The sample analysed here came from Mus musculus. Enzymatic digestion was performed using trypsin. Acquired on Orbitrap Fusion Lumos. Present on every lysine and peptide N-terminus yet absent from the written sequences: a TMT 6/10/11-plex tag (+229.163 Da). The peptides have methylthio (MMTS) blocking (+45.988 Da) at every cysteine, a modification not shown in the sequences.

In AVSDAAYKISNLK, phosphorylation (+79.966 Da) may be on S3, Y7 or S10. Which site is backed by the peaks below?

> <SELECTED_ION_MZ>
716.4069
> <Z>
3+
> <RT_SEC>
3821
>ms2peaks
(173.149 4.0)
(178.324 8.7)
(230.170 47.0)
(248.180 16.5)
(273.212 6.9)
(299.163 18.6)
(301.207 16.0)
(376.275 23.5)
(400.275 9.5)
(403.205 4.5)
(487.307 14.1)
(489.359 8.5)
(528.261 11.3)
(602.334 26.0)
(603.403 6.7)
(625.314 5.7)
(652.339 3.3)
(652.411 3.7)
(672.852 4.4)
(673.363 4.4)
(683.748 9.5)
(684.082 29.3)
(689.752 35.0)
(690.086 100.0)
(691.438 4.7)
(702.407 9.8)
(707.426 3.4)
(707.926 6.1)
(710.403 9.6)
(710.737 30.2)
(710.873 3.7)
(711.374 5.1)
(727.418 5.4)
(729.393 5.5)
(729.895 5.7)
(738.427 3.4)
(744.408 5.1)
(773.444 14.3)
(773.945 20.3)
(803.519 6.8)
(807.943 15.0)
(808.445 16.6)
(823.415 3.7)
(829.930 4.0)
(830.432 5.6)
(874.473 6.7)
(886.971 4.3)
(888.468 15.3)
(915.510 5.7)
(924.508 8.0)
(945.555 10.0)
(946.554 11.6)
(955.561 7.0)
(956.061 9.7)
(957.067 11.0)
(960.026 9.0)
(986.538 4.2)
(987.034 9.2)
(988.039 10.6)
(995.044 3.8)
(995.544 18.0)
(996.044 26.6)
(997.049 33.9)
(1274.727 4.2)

Position of the modification: Y7. Written out: AVSDAAY[Phospho]KISNLK. On the basis of b8++ at 672.852, b9++ at 729.393 and y5+ at 803.519, the site that fits is Y7, not S10. Ion evidence (b3+ at 487.307, b4+ at 602.334 and y9++ at 773.444) fits Y7, not S3.

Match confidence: very high
Peak identities:
230.170  tag ion
273.212  a1+
301.207  b1+
376.275  y1+
400.275  b2+
487.307  b3+
489.359  y2+
602.334  b4+
603.403  y3+
672.852  b8++
683.748  p-H3PO4+++
702.407  y7++
710.403  p-H2O+++
710.737  p-NH3+++
729.393  b9++
729.895  b9++ isotope
744.408  b6+
773.444  y9++
773.945  y9++ isotope
803.519  y5+
829.930  b11++
830.432  b11++ isotope
874.473  y11++